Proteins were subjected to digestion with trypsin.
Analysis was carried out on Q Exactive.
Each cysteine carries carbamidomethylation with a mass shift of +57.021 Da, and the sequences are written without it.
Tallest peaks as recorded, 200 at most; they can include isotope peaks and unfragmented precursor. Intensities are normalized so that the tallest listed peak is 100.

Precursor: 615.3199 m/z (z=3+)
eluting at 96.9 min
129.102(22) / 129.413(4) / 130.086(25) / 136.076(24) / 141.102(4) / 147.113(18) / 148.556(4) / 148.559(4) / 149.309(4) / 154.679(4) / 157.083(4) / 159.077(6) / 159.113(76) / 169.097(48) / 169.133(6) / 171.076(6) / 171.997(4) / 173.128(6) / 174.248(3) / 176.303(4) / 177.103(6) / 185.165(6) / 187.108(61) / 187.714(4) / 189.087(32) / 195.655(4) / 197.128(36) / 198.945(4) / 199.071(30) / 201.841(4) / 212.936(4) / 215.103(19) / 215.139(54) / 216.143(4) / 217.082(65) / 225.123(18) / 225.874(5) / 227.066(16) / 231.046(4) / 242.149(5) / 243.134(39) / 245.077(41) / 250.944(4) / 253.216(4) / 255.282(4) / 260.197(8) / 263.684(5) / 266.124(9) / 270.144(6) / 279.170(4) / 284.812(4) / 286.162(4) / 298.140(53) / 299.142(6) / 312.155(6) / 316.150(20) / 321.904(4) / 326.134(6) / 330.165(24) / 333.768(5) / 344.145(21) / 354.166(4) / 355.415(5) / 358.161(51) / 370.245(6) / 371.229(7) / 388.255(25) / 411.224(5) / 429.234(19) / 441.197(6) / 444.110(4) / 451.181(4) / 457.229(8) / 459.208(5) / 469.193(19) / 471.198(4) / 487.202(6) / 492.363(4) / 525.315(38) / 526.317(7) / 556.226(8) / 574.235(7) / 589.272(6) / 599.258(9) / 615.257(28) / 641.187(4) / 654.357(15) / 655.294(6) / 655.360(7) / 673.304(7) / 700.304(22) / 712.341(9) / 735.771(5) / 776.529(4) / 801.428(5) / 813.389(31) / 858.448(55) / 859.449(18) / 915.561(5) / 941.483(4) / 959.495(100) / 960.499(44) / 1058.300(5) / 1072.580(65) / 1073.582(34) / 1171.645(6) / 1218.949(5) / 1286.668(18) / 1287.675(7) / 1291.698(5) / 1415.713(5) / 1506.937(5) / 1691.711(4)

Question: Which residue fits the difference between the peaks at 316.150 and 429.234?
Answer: Observed 113.084, residue mass 113.084, matched to leucine or isoleucine (L/I).

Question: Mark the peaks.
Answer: 147.113 y1 +K, 260.197 y2 +L, 388.255 y3 +Q, 525.315 y4 +H, 654.357 y5 +E, 801.428 y6 +F, 858.448 y7 +G, 959.495 y8 +T, 1072.580 y9 +L, 1171.645 y10 +V, 1286.668 y11 +D, 1415.713 y12 +E, 187.108 b2 +VS, 316.150 b3 +E, 429.234 b4 +L, 673.304 b6 +ED, 129.102 y1-H2O, 130.086 y1-NH3, 370.245 y3-H2O, 371.229 y3-NH3, 941.483 y8-H2O, 169.097 b2-H2O, 298.140 b3-H2O, 411.224 b4-H2O, 655.294 b6-H2O, 159.113 a2, 159.077 TG internal, 189.087 SE-CO internal, 197.128 LT-H2O internal, 199.071 SE-H2O internal, 215.103 DV internal, 215.139 LT internal, 217.082 SE internal, 225.123 EL-H2O internal, 227.066 ED-H2O internal, 242.149 QL internal, 243.134 EL internal, 245.077 ED internal, 266.124 HQ internal, 312.155 SEL-H2O internal, 326.134 EDV-H2O internal, 330.165 SEL internal, 344.145 EDV internal, 358.161 LED internal, 457.229 LEDV internal, 459.208 SELE internal, 471.198 GFEH internal, 487.202 ELED internal, 216.143 LT internal+i, 299.142 b3-H2O+i, 526.317 y4+i, 655.360 y5+i, 859.449 y7+i, 960.499 y8+i, 1073.582 y9+i, 1287.675 y11+i

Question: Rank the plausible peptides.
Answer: VSELEDVLTGFEHQLK - 0.99

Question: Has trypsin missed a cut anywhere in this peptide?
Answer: It has none.

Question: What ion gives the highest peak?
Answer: At m/z 959.495: y8, corresponding to the last 8 residues (TGFEHQLK), charge 1+.

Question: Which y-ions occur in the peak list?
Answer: y1, y2, y3, y4, y5, y6, y7, y8, y9, y10, y11 and y12.

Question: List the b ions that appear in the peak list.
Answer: b2, b3, b4 and b6.